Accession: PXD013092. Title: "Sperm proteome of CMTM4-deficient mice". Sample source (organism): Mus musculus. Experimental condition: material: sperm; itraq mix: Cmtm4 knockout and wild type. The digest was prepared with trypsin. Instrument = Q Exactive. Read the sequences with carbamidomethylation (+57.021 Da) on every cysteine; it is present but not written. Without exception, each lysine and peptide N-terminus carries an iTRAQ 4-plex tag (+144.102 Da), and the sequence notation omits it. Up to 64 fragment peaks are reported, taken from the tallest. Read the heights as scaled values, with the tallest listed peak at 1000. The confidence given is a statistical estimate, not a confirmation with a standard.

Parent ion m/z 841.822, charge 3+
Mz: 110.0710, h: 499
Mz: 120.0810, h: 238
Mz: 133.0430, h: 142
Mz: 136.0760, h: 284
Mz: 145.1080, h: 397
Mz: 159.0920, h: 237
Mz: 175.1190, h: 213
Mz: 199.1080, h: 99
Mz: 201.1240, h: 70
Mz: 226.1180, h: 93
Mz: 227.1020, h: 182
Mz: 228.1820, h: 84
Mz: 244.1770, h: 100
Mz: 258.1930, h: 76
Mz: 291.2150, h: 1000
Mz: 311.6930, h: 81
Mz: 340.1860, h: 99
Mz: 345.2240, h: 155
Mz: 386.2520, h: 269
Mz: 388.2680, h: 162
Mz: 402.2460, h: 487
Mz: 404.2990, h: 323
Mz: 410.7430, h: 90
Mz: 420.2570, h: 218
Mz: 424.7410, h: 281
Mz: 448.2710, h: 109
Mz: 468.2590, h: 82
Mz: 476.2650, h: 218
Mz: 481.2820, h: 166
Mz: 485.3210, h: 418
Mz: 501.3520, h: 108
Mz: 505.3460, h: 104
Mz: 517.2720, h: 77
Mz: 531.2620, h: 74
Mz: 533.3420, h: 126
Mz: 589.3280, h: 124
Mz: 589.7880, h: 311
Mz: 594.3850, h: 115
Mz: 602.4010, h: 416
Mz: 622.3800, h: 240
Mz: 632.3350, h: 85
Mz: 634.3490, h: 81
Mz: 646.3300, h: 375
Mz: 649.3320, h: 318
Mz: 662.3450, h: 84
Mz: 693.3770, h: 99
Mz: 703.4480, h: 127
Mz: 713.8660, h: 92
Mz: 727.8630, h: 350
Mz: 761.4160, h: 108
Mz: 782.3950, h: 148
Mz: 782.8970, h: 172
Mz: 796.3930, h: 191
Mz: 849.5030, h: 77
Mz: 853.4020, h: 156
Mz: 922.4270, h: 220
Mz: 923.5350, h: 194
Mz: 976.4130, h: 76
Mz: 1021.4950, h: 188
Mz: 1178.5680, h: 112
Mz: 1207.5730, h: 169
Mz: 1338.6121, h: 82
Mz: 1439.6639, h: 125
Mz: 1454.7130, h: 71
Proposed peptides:
  GIAVHPELFSIDNGLLTPTLK, almost certain, 99%
Share of listed intensity explained: 40%
Cleavages seen: 10 of 20
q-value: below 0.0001
Protein match: Long-chain-fatty-acid--CoA ligase 1 (Acsl1, P41216)
Neutral mass: 2522.444 Da
Residues whose order the peaks leave open: G1-A3, P6-E7, F9-L16
Ions assigned: immonium H (110.0710), immonium F (120.0810), tag ion (145.1080), y1 (291.2150), b5(2+) (311.6930), int(PEL) (340.1860), b3 (386.2520), y2 (404.2990), b7(2+) (424.7410), b8(2+) (481.2820), b4 (485.3210), y3 (505.3460), b10-H2O(2+) (589.3280), a5 (594.3850), y4 (602.4010), b5 (622.3800), y5 (703.4480)